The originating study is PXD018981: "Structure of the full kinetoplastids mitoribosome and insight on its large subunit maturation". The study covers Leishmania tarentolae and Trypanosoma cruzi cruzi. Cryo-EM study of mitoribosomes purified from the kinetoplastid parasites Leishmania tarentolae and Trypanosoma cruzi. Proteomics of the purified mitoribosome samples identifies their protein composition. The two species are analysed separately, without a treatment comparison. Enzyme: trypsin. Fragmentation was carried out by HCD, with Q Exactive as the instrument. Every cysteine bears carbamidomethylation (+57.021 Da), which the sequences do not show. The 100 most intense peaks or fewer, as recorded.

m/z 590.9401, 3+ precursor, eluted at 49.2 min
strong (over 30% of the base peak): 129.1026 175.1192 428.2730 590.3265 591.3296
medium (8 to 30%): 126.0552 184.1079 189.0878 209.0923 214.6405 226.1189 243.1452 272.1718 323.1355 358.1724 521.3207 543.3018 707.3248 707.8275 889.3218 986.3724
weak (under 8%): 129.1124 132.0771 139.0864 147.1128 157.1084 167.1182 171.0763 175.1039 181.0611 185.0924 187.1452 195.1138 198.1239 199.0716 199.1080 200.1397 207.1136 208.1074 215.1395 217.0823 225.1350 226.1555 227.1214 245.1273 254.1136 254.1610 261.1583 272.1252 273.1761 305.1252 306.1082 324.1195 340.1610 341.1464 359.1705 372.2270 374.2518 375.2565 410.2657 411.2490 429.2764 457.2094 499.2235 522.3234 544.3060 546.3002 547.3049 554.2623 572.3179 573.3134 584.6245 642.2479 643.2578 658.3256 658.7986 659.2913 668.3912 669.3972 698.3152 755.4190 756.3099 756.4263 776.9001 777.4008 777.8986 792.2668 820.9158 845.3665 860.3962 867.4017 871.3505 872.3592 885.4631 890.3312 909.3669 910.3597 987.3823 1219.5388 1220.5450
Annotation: 129.1124 [Imm-R]; 157.1084 [y1-H2O+]; 171.0763 [b3-NH3++]; 175.1192 [y1+]; 214.6405 [y3++]; 215.1395 [y3++ M+1]; 225.1350 [b2-H2O+]; 226.1189 [b2-NH3+]; 227.1214 [b2-NH3+ M+1]; 243.1452 [b2+]; 340.1610 [b3-H2O+]; 341.1464 [b3-NH3+]; 358.1724 [b3+]; 410.2657 [y3-H2O+]; 411.2490 [y3-NH3+]; 428.2730 [y3+]; 429.2764 [y3+ M+1]; 457.2094 [internal-PPFD]; 543.3018 [y4+]; 544.3060 [y4+ M+1]; 554.2623 [internal-PPPFD]; 658.3256 [y5+]; 658.7986 [y11++]; 698.3152 [y12-H2O++]; 707.3248 [y12++]; 707.8275 [y12++ M+1]; 860.3962 [y7+]; 1219.5388 [y10+]; 1220.5450 [y10+ M+1]
Best match: NKDPPPFDSDDDPRR, 99%
Mods: none; Theoretical neutral mass: 1769.7969 Da; Mass error: +0.9 ppm; Explained intensity: 33%; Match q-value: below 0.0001; Protein match: S-adenosyl-methyltransferase mraW-like protein (LtaPh_2314700, A0A640KHI7); Protein positions: 476-490; Precursor neutral mass: 1769.798 Da
Likely also present: ESGDDRPKESFFAKR/3 at m/z 590.29, with 217.0823 [b2+]; 374.2518 [y3+]; 521.3207 [y4+]; 668.3912 [y5+]; 755.4190 [y6+]